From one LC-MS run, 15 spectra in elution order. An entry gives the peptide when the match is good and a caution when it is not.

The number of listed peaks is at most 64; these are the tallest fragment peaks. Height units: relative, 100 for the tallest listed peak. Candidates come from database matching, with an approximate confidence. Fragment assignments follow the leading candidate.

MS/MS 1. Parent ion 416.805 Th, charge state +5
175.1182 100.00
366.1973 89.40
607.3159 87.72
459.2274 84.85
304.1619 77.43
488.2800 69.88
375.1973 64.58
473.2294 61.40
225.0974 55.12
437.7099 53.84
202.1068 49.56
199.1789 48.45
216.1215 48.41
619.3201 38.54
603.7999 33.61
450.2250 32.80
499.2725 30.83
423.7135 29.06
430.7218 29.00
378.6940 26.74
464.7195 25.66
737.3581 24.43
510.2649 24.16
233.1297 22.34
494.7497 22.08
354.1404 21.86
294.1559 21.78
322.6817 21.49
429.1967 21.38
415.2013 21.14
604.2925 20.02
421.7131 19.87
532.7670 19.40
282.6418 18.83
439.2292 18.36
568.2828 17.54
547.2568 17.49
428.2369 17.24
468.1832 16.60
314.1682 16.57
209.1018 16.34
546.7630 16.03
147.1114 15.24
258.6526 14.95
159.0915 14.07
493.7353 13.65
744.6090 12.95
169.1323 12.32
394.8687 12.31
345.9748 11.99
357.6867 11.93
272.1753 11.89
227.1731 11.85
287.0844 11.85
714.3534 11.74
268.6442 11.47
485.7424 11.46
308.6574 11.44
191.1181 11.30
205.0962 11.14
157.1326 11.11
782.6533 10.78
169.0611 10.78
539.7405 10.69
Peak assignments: 175.12 y1 +R, 258.65 y4^2 +ANR, 322.68 y5^2 +Q, 366.20 y6^2 +S, 430.72 y7^2 +E, 459.23 y8^2 +G, 494.75 y9^2 +A, 568.28 y10^2 +F, 603.80 y11^2 +A, 225.10 b2 +SH, 354.14 b3 +E, 468.18 b4 +N, 737.36 b6 +LK(+27.99), 437.71 b7^2 +H, 473.23 b8^2 +A, 546.76 b9^2 +F, 428.24 y3-NH3, 499.27 y4-NH3, 314.17 y5-NH3^2, 357.69 y6-NH3^2, 421.71 y7-H2O^2, 450.23 y8-H2O^2, 485.74 y9-H2O^2, 429.20 b7-NH3^2, 464.72 b8-NH3^2, 209.10 internal HA, 294.16 internal K(+27.99)H
Best match: SHENLK(+27.99)HAFAGESQANRR
Match confidence: 0.90

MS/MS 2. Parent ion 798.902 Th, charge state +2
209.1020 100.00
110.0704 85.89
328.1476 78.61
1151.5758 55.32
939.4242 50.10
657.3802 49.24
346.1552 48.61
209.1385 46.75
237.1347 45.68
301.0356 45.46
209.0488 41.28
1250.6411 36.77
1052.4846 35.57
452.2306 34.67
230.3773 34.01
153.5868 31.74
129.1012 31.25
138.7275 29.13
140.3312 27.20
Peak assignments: 939.42 y8, 1151.58 y10 +VL, 1250.64 y11 +V, 209.10 b2 +HA, 657.38 b6, 129.10 y1-H2O, 328.15 b3-H2O, 209.14 internal HV-CO, 237.13 internal HV, 110.07 immonium H
Best match: HAHVVLPAC(+57.02)TYAEK isolated at M+1
Match confidence: 0.90

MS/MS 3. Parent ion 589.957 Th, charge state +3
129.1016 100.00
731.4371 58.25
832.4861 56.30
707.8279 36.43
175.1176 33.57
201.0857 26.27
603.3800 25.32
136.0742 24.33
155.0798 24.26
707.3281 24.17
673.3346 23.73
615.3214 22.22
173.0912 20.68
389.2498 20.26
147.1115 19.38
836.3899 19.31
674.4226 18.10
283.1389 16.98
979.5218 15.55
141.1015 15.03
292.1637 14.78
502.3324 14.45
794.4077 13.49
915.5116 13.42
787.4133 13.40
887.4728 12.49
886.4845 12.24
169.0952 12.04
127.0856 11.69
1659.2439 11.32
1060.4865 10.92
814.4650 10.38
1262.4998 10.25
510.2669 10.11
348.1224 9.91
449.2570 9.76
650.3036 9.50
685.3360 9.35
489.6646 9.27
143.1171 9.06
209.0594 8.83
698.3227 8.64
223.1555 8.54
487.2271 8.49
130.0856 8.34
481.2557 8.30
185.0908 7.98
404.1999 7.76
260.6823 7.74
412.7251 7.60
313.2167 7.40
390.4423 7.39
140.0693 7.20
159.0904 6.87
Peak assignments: 175.12 y1 +R, 510.27 y4 +SFT, 673.33 y5 +Y, 836.39 y6 +Y, 487.23 y7^2 +H, 1060.49 y8 +S, 707.33 y12^2, 794.41 b9, 650.30 y11-NH3^2, 698.32 y12-H2O^2, 169.10 b2-NH3, 283.14 internal PGQ, 136.07 immonium Y, 707.83 y12^2 iso1
Best match: KGPAPGQASHYYSFTR isolated at M+1
Match confidence: 0.90

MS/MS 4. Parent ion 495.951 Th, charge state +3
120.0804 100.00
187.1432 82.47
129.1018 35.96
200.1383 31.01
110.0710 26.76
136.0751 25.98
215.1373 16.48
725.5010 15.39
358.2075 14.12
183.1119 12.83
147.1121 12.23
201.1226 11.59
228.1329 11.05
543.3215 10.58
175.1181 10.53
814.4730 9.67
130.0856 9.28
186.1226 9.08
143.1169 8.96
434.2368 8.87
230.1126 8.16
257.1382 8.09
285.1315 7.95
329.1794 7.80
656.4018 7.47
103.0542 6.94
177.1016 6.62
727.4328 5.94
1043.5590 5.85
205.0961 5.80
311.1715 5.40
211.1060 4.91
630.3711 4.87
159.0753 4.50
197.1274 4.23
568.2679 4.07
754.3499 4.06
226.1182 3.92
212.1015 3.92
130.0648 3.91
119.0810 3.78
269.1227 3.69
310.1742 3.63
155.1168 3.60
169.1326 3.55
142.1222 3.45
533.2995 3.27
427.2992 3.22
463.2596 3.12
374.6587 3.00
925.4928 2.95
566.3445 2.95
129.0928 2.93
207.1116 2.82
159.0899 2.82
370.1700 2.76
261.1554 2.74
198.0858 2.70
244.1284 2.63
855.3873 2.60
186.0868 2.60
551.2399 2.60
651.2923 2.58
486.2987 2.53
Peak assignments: 147.11 y1 +K, 261.16 y2 +N, 358.21 y3 +P, 486.30 y4 +K, 656.40 y6 +IG, 727.43 y7 +A, 814.47 y8 +S, 1043.56 y10 +TQ, 215.14 b2 +TL, 329.18 b3 +N, 543.32 b5 +IT, 129.10 y1-H2O, 130.09 y1-NH3, 244.13 y2-NH3, 463.26 y9-NH3^2, 197.13 b2-H2O, 311.17 b3-H2O, 925.49 b9-NH3, 187.14 a2
Best match: TLNITQSAIGKPNK isolated at M+1
Match confidence: 0.99

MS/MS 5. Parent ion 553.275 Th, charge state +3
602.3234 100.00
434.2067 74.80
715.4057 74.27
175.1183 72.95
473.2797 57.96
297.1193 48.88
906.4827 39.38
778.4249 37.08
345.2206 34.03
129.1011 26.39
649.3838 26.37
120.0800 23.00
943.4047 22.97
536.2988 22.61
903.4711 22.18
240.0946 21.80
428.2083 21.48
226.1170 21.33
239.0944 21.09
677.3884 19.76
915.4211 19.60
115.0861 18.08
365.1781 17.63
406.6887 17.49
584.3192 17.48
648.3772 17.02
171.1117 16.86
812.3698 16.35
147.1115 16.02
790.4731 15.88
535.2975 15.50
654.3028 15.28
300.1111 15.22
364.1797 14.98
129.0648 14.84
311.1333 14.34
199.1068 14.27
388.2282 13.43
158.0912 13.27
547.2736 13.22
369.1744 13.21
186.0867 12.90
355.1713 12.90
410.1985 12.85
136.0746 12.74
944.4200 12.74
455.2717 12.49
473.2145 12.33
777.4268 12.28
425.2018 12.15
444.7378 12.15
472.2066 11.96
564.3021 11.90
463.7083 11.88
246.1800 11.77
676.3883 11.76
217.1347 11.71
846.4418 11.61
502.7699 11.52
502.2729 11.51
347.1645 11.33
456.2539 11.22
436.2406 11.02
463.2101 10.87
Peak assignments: 175.12 y1 +R, 345.22 y3 +AV, 473.28 y4 +Q, 602.32 y5 +E, 715.41 y6 +I, 846.44 y7 +M, 903.47 y8 +G, 502.77 y9^2 +T, 300.11 b2 +C(+39.99)R, 428.21 b3 +K, 654.30 b5 +PE, 812.37 b7 +TG, 406.69 b7^2, 943.40 b8 +M, 472.21 b8^2, 158.09 y1-NH3, 455.27 y4-H2O, 456.25 y4-NH3, 584.32 y5-H2O, 410.20 b3-H2O, 369.17 b6-H2O^2, 463.21 b8-H2O^2, 547.27 p-H2O^3, 171.11 internal AV, 463.71 b8-H2O^2 iso1
Best match: C(+39.99)RKPETGMIEQAVR
Match confidence: 0.75

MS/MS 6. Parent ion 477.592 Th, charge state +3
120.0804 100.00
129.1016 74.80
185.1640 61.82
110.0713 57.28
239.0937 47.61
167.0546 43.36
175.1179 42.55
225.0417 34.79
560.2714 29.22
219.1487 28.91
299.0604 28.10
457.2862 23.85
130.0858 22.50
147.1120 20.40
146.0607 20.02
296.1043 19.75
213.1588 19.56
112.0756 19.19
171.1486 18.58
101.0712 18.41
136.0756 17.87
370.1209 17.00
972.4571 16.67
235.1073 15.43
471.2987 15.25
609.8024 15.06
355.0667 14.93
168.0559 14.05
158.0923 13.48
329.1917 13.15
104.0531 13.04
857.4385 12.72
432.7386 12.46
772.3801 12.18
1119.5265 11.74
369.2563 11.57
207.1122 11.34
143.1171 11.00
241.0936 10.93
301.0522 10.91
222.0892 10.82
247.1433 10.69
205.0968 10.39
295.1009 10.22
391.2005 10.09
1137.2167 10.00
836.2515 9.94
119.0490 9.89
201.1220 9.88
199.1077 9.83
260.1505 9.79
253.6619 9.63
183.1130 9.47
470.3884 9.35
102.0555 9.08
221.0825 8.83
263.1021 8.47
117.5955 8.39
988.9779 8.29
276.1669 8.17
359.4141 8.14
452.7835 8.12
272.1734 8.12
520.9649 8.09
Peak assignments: 175.12 y1 +R, 272.17 y2 +P, 329.19 y3 +G, 457.29 y4 +K, 857.44 y7 +K(+27.99)ED, 972.46 y8 +D, 1119.53 y9 +F, 560.27 y9^2, 609.80 y10^2 +V, 213.16 b2 +LV, 158.09 y1-NH3, 185.16 a2, 102.06 immonium E, 120.08 immonium F
Best match: LVVFDK(+27.99)EDKGPR
Match confidence: 0.85

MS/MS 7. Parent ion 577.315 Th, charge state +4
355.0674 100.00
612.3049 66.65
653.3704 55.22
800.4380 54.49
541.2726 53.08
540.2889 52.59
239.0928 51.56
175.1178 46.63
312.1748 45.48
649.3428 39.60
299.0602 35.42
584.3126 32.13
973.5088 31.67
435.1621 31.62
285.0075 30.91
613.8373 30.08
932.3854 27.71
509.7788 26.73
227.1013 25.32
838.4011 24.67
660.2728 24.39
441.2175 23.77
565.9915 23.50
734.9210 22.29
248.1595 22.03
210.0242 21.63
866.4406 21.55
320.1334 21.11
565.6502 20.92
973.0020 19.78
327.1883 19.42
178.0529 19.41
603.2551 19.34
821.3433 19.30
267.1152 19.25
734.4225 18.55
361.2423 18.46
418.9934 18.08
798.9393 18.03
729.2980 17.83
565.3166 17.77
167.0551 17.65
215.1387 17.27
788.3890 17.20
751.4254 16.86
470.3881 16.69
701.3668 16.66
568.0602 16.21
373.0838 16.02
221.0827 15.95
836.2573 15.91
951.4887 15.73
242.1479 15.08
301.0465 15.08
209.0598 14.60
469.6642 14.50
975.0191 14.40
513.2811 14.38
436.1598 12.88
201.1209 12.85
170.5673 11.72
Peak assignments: 248.16 y2 +TK, 361.24 y3 +L, 973.51 y9, 565.32 y10^2 +R, 613.84 y11^2 +P, 734.42 y13^2 +LK, 798.94 y14^2 +E, 541.27 b5, 612.30 b6 +A, 838.40 b8 +PE, 951.49 b9 +L, 540.29 b10^2 +K, 973.00 b18^2, 584.31 a6, 734.92 y13^2 iso1
Best match: ERPSAAPELKPRPSLAEDLTK isolated at M+1
Match confidence: 0.99

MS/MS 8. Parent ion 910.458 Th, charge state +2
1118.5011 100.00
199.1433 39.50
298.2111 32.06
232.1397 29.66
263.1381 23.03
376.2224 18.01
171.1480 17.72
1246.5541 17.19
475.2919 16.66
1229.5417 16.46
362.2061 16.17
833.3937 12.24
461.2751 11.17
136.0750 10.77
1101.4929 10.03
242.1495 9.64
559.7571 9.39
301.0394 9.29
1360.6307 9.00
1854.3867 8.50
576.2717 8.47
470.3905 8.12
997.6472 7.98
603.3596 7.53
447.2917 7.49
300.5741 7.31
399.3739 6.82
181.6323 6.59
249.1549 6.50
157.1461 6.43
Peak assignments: 232.14 y2 +GR, 576.27 y5 +QTN(+0.98), 1118.50 y11, 559.76 y11^2, 1246.55 y12 +Q, 199.14 b2 +VV, 298.21 b3 +V, 461.28 b4 +Y, 1229.54 y12-NH3, 171.15 a2, 242.15 internal LQ, 263.14 internal VY, 362.21 internal VVY, 376.22 internal VYL, 475.29 internal VVYL, 136.08 immonium Y
Best match: VVVYLQPTSGAEQTN(+0.98)GR
Match confidence: 0.90

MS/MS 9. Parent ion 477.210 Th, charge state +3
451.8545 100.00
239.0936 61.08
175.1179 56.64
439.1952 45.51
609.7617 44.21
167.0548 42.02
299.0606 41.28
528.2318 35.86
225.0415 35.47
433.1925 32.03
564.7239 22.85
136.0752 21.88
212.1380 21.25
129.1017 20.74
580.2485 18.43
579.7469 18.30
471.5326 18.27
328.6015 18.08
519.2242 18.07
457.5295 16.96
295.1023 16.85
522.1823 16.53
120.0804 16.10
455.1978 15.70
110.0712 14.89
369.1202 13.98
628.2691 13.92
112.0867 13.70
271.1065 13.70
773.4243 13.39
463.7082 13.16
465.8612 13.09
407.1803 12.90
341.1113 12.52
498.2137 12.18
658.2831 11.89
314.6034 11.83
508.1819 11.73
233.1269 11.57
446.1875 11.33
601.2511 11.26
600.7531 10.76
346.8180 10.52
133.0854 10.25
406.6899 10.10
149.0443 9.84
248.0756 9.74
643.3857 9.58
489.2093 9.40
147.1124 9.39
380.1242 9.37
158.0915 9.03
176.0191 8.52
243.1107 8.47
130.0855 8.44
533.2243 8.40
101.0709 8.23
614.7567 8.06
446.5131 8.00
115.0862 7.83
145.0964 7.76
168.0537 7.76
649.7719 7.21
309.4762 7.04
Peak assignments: -
Best match: not identified

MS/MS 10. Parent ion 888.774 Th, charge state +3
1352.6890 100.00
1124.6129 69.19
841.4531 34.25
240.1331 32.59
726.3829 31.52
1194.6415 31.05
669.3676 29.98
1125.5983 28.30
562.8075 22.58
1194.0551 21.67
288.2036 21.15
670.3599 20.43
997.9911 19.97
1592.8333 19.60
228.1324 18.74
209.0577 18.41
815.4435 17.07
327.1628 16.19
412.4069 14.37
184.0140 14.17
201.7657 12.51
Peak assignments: 288.20 y2 +IR, 841.45 y8, 1124.61 y11 +PSV, 562.81 y11^2, 1352.69 y13 +PM, 228.13 b2 +VQ, 670.36 b6, 669.37 y6-H2O, 327.16 b6-NH3^2
Best match: VQQGKEPDDWKPMPSVGPGVNEIR isolated at M+1
Match confidence: 0.90

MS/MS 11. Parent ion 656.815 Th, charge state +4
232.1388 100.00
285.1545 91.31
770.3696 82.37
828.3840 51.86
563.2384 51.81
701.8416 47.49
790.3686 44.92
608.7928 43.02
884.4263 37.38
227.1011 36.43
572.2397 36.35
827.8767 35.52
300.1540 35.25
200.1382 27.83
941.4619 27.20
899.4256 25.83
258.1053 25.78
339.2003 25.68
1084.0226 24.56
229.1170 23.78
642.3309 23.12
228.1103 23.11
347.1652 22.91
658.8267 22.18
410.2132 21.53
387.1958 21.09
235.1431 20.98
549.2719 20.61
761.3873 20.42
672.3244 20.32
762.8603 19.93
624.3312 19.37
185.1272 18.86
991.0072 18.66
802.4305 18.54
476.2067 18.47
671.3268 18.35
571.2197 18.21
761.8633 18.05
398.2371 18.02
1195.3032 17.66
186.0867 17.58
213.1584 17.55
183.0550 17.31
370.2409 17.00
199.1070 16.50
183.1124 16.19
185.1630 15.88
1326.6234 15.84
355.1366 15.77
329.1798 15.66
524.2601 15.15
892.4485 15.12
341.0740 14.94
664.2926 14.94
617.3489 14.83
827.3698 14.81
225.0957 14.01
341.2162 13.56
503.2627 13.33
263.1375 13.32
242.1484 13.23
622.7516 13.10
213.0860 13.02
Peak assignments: 232.14 y2 +GR, 347.17 y3 +D, 664.29 y6 +SET, 827.37 y14^2, 186.09 b2 +GQ, 285.15 b3 +V, 398.24 b4 +L, 370.24 a4, 827.88 y14^2 iso1, 828.38 y14^2 iso2
Best match: GQVLC(+57.02)IVEAMKLMN(+0.98)EIESETDGR isolated at M+1
Match confidence: 0.65

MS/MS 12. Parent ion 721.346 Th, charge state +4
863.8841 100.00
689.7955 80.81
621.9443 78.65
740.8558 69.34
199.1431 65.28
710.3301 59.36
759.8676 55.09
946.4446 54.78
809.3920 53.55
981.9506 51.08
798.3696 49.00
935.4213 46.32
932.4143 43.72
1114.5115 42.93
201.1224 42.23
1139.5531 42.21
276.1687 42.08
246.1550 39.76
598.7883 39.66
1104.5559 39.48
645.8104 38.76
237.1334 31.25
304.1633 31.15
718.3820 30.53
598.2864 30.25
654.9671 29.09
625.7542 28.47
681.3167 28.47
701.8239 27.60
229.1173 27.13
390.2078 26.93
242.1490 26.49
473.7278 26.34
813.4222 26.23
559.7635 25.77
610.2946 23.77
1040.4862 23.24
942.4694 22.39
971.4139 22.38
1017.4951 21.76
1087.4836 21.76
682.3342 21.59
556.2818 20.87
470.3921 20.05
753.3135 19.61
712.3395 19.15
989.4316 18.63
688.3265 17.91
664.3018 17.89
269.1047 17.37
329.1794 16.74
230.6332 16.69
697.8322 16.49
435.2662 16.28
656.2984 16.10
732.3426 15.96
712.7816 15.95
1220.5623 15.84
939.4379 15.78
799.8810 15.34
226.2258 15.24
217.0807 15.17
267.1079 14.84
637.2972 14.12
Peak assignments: -
Best match: unassigned

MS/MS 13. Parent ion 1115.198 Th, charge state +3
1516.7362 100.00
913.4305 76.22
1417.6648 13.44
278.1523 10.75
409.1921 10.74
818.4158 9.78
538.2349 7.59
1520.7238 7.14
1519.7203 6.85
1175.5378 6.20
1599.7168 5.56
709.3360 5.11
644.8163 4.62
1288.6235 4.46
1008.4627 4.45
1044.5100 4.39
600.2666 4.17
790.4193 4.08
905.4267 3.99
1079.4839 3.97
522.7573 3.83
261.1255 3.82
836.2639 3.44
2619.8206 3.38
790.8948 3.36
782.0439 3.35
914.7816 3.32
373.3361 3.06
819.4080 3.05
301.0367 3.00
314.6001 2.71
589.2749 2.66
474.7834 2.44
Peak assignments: -
Best match: not identified

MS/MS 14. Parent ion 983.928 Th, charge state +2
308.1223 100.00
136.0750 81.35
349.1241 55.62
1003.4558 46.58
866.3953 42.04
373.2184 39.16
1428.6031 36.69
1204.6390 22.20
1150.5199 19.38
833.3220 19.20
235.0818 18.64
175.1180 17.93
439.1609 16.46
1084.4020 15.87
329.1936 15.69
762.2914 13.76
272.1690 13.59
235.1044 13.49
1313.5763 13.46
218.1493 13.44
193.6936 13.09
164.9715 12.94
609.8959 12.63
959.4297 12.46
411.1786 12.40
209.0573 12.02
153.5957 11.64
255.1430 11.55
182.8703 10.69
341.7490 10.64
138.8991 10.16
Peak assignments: 175.12 y1 +R, 272.17 y2 +P, 373.22 y3 +T, 866.40 y7, 1003.46 y8 +H, 1150.52 y9 +F, 1313.58 y10 +Y, 1428.60 y11 +D, 308.12 b3 +SGY, 439.16 b4 +M, 255.14 y2-NH3, 136.08 immonium Y
Best match: SGYMVDYFHYQSDTPR isolated at M+1
Match confidence: 0.99

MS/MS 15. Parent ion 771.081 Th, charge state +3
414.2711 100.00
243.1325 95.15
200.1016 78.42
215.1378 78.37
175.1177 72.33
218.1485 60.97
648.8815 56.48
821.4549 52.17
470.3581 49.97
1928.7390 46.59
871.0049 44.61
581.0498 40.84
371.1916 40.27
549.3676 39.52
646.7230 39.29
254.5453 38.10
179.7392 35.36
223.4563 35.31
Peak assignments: 218.15 y2 +AK, 414.27 y4 +PV, 648.88 y12^2, 243.13 b2 +LE, 371.19 b3 +Q, 215.14 a2, 200.10 internal QA
Best match: LEQAQVETDVREQLSGLPVAK isolated at M+1
Match confidence: 0.90

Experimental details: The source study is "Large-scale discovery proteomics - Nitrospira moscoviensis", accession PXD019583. Sampled organism(s): Nitrospira moscoviensis. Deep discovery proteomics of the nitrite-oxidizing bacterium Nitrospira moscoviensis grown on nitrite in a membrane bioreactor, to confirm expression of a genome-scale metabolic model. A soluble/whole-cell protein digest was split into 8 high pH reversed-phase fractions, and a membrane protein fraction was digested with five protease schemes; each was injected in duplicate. Conditions of this sample: run type: fraction series; strain: M-1; genome: NZ_CP011801.1; material: cells; medium: NOB mineral salts medium with nitrite; setting: membrane bioreactor, steady state; extract: soluble protein fraction, high pH reversed-phase fractionated; fraction: high pH fraction 4. For digestion, trypsin was used. MS/MS acquired on Q Exactive.